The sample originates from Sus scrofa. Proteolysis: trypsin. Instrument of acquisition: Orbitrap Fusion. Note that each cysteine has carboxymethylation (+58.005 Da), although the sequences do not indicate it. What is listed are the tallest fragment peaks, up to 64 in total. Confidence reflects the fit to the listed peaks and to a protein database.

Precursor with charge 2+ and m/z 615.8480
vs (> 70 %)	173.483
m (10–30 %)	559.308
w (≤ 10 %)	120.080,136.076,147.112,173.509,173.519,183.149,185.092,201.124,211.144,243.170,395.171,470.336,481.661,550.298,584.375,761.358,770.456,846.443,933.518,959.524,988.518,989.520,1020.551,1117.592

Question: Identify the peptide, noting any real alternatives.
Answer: LPSYWNPLIK
Confidence: confident

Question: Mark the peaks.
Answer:
136.076,immonium Y
147.112,y1
183.149,a2
211.144,b2
243.170,y2-NH3
470.336,y4
550.298,y9-H2O²⁺
559.308,y9²⁺
584.375,y5
761.358,b6
770.456,y6
933.518,y7
1020.551,y8
1117.592,y9

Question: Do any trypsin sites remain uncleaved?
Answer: Count: 0.

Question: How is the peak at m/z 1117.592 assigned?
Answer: m/z 1117.592 is due to y9, that is, the last 9 residues (PSYWNPLIK), charge 1+.

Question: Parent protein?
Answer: Uncharacterized protein (A0A8D0NN68), residues 39 to 48; number of other genes with the same peptide: 5.

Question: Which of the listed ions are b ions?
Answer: b2 and b6.